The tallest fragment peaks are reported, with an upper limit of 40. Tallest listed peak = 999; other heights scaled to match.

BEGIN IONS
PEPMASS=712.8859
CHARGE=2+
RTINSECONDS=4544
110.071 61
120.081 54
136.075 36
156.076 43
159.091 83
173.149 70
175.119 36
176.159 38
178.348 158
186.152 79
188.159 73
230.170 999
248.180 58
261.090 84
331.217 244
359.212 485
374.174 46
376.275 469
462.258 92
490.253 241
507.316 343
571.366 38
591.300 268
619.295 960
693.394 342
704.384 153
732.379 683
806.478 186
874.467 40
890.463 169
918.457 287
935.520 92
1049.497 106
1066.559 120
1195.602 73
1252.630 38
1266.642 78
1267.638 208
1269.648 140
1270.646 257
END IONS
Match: [TMT6plex]-EMELWMK[TMT6plex]
ID confidence: 99%
Chemical formula: C59[13C]8H107N11[15N]2O16S2
Precursor mass error: -2.6 ppm
Explained intensity: 80%
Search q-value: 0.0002
Neutral mass: 1423.757 Da
Marked peaks:
- 376.275: y1
- 507.316: y2
- 693.394: y3
- 806.478: y4
- 935.520: y5
- 1066.559: y6
- 359.212: b1
- 490.253: b2
- 619.295: b3
- 732.379: b4
- 918.457: b5
- 1049.497: b6
- 331.217: a1
- 462.258: a2
- 591.300: a3
- 704.384: a4
- 890.463: a5
- 261.090: int(ME)
- 374.174: int(MEL)
- 159.091: imm W
- 230.170: intact tag

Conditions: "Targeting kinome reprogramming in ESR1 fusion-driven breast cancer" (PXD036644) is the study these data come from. The study covers Homo sapiens and Mus musculus. Experimental condition: material: patient-derived xenograft tumor; clinical group: ER-positive breast cancer; fraction: 05. Enzymatic digestion was performed using trypsin. Fragmentation: HCD; instrument: LTQ Orbitrap.